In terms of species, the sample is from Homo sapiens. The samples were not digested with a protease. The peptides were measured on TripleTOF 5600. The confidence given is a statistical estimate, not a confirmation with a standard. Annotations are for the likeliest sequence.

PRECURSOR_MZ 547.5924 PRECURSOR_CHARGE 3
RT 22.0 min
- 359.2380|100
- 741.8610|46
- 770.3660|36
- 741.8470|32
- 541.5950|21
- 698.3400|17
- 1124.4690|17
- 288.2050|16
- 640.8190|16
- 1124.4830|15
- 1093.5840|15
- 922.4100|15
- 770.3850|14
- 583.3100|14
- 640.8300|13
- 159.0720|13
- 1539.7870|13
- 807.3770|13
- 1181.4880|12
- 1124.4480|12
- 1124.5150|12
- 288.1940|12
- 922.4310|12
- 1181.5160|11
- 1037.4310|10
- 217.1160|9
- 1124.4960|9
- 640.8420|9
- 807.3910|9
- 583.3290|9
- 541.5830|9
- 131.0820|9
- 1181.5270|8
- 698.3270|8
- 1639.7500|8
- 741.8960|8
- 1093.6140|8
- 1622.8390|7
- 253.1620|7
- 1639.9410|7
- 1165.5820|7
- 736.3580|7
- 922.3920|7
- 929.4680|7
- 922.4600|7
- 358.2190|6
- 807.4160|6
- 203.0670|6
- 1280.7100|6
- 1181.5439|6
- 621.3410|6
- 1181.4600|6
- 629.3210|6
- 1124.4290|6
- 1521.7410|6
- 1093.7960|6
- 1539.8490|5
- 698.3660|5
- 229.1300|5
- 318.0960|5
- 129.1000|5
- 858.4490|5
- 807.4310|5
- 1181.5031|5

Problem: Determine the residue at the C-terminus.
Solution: That is alanine (A).

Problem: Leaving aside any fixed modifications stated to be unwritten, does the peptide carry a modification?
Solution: Modifications to report: none.

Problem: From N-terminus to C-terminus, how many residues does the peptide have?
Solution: It contains 15 residues.

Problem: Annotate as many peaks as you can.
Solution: 359.2380 y3+; 621.3410 y5+; 1165.5820 y10+; 583.3100 y10++; 640.8190 y11++; 698.3400 y12++; 741.8470 y13++; 770.3660 y14++; 159.0720 b2+; 698.3270 b13++; 229.1300 y2-NH3+; 1521.7410 y14-H2O+; 131.0820 a2+; 541.5950 prec-H2O+++; 318.0960 internal-SDD

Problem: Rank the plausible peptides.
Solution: TGSDDATCRLFDLRA
Estimated confidence: 0.99
Could also be: none

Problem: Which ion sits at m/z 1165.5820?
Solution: m/z 1165.5820 corresponds to y10+, i.e. the last 10 residues (ATCRLFDLRA), charge 1+.

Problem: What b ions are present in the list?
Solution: b2 and b13.

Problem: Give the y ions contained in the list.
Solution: y3, y5, y10, y11, y12, y13 and y14.